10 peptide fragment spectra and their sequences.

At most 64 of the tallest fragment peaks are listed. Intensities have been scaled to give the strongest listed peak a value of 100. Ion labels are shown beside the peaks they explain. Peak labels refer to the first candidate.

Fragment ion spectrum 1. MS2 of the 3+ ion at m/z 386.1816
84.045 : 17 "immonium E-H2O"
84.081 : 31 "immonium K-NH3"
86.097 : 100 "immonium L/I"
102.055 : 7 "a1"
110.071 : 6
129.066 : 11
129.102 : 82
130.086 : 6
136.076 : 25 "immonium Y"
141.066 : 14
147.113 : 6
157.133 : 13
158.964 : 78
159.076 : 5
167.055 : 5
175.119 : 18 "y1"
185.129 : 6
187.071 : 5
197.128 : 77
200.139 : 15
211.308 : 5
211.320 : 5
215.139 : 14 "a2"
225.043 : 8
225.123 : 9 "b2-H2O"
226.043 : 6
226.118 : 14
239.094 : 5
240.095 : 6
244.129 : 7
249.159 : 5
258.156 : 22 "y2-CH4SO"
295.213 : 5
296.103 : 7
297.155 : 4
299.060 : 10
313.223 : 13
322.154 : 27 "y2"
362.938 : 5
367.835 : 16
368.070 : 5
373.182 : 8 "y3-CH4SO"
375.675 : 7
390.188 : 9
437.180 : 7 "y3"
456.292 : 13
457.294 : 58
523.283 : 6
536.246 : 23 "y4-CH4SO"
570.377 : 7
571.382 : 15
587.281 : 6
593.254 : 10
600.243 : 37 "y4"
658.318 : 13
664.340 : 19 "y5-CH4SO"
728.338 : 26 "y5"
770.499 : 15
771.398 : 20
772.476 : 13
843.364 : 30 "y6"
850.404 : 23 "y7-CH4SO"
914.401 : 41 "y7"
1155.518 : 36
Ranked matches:
  ELADKYDM(+15.99)R | confident

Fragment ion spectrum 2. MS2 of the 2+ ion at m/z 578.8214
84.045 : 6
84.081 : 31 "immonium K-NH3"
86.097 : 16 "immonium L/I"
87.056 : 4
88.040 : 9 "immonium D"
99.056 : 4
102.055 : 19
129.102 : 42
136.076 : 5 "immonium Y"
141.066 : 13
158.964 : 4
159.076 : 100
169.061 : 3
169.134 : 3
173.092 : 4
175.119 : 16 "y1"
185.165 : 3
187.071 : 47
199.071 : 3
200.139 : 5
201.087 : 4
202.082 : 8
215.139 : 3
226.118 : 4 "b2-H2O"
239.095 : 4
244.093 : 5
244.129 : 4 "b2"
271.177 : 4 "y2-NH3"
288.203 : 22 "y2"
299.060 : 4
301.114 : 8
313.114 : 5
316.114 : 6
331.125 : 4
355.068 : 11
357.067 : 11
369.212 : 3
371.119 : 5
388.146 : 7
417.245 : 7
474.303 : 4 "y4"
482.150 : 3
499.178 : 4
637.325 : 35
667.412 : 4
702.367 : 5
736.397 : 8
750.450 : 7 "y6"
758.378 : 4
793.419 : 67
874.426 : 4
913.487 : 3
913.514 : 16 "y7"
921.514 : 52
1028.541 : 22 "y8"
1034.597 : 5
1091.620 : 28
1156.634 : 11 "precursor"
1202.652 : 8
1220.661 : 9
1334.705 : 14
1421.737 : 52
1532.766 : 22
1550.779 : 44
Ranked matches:
  KDYIYSVIR | probable

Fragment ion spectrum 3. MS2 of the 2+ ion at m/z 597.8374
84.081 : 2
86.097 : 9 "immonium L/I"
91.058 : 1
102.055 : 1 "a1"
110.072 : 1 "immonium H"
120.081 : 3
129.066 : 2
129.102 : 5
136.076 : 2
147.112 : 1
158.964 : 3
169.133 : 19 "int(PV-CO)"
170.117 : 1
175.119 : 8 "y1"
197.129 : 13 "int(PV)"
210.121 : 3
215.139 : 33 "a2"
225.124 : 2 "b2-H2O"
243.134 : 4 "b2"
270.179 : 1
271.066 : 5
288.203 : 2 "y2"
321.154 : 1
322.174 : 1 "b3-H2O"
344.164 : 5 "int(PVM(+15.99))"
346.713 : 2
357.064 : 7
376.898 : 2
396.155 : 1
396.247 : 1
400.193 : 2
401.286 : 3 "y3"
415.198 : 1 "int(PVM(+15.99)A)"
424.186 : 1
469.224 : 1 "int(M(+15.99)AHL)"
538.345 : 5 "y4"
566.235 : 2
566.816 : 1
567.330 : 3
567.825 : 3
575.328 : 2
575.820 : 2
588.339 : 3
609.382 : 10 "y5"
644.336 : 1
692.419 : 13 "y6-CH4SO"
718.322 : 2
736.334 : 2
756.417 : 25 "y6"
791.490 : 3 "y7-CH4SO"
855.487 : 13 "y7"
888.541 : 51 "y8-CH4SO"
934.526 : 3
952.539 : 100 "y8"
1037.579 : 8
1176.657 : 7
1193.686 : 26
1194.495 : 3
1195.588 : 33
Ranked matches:
  EIPVM(+15.99)AHLLR | confident

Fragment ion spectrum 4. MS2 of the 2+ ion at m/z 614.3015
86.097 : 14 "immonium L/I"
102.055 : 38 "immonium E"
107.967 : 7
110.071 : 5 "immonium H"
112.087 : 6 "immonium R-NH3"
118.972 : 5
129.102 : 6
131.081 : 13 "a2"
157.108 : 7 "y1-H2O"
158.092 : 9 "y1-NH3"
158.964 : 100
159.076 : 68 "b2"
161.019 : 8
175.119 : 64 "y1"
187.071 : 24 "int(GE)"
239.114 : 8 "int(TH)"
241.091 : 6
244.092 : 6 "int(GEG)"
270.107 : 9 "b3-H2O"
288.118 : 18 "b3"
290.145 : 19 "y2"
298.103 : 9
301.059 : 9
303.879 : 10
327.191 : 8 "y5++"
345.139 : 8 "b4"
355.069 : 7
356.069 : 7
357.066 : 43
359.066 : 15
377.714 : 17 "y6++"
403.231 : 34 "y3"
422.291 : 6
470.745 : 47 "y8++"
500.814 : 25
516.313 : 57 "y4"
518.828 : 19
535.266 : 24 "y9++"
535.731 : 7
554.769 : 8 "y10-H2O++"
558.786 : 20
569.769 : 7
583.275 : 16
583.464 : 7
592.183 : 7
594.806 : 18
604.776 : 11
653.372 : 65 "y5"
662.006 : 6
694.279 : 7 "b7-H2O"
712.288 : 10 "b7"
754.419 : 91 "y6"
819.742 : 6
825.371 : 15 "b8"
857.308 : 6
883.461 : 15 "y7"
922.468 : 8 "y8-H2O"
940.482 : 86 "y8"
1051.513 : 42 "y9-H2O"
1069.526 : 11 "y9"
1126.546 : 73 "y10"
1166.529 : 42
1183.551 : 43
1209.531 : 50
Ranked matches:
  TGEGETHLIDR | confident

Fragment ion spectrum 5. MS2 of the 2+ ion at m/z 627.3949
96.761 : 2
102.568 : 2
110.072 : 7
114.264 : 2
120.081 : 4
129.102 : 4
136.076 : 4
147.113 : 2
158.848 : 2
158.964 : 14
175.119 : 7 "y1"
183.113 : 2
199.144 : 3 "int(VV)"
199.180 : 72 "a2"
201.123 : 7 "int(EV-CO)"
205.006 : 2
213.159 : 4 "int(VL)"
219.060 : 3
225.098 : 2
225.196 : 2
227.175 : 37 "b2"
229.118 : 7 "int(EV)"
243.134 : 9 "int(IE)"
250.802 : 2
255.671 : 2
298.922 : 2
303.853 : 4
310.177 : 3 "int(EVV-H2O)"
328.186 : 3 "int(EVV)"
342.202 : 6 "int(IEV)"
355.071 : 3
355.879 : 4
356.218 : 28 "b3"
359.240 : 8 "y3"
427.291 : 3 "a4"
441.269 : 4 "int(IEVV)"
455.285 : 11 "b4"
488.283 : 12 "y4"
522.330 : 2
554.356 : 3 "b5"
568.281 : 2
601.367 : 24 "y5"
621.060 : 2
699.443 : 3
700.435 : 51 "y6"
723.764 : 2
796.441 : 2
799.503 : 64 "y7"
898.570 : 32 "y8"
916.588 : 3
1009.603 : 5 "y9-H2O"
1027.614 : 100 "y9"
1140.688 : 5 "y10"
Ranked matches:
  IIEVVVLEAIR | confident

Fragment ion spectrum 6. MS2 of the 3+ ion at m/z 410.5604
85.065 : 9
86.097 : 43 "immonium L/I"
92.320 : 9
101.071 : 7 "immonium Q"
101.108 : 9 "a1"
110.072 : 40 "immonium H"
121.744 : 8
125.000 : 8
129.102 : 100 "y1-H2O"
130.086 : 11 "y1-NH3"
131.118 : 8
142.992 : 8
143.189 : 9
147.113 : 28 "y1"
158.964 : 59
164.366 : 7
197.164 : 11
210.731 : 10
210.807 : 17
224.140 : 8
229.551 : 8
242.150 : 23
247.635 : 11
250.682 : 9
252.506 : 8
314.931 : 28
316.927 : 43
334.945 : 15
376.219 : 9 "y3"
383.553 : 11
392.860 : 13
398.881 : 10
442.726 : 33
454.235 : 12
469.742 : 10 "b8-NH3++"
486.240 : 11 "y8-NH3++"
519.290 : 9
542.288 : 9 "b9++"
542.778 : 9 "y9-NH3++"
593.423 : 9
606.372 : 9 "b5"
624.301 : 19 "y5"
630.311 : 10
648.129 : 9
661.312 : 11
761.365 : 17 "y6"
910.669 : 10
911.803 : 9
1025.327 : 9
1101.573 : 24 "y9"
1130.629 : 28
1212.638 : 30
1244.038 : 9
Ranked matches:
  KLQVHTM(+15.99)TQK | confident

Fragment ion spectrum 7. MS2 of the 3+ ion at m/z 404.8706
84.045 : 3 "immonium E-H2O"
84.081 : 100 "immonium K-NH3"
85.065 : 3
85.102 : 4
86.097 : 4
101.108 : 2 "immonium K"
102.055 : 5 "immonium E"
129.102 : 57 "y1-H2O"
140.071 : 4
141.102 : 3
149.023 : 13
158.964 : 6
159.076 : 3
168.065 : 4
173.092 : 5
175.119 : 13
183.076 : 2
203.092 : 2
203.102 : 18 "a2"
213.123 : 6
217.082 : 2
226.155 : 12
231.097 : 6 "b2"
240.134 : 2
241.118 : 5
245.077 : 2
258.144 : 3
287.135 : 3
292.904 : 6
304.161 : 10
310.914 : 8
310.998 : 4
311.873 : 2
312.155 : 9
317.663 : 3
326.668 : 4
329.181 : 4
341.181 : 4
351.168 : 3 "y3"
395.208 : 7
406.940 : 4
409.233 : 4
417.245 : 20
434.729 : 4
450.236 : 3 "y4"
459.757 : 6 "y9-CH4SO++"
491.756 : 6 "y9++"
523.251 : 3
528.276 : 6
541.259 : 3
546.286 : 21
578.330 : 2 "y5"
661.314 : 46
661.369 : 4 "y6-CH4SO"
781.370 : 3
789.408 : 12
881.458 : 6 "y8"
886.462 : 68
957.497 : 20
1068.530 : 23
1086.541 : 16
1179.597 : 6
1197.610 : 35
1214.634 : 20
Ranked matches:
  TETGVM(+15.99)KVGM(+15.99)K | probable

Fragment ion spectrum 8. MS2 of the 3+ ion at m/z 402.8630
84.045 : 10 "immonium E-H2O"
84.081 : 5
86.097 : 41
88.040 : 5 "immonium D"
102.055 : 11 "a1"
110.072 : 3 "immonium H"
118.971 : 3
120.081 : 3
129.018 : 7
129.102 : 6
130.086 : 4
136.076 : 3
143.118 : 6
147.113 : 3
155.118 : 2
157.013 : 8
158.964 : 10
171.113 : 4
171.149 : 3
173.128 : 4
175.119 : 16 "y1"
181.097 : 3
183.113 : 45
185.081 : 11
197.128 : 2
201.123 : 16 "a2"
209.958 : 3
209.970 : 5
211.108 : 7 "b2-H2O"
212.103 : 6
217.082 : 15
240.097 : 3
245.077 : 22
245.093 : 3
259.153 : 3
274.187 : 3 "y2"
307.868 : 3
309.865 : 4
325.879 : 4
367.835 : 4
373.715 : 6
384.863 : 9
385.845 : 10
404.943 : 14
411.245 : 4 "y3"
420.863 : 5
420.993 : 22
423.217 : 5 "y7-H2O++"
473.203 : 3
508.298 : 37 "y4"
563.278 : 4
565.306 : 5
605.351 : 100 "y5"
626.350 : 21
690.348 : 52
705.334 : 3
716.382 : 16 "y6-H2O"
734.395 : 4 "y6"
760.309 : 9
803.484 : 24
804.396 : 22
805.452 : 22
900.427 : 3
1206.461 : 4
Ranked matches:
  EVDEEPPHVR | confident

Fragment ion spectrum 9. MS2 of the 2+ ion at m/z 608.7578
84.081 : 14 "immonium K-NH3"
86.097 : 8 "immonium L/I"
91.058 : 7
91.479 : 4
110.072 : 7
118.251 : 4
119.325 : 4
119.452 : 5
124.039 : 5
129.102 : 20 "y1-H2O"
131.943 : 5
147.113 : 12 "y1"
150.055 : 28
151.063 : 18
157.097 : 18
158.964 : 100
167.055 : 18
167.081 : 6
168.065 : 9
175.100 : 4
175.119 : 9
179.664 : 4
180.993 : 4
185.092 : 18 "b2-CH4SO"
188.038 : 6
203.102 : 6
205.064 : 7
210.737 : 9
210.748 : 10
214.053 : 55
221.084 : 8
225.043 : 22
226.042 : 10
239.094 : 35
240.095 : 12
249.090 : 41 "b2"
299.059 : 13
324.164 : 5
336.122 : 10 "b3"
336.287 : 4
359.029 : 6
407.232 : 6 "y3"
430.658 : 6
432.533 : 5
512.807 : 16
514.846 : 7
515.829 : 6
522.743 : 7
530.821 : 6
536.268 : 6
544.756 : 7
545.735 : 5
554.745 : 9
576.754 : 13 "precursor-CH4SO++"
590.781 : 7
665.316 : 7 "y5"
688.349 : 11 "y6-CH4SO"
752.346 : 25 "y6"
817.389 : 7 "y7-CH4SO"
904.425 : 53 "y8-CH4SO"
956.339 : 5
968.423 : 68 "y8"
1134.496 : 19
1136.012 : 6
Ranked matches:
  TM(+15.99)SESEEM(+15.99)LK | confident

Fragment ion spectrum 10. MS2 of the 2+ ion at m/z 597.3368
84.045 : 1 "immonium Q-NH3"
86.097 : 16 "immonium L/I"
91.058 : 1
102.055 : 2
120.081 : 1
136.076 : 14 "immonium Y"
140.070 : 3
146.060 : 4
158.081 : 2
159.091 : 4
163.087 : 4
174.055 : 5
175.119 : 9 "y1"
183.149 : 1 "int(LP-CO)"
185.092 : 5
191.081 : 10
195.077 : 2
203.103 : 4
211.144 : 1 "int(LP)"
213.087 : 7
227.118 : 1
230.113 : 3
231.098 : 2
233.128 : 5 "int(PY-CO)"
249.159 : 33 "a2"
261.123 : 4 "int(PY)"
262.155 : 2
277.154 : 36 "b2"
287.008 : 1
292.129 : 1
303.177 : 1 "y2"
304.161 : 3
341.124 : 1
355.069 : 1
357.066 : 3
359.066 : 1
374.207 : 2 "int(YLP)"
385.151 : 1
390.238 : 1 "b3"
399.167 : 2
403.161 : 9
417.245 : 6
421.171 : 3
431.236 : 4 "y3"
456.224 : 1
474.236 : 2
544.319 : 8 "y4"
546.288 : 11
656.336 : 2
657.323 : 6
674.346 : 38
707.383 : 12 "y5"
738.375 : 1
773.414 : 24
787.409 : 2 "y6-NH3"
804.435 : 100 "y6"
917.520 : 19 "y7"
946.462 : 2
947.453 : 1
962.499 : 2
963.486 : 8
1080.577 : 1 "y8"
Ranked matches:
  LYLPYLQQR | confident

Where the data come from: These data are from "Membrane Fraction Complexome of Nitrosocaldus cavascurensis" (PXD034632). Taxonomy: Candidatus Nitrosocaldus cavascurensis. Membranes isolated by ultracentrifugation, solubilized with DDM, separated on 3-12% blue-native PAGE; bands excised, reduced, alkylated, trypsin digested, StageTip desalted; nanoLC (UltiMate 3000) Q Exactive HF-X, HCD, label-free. Digestion of the proteins employed trypsin. Where isotope peaks gave a fragment's charge, it was converted to its singly charged m/z.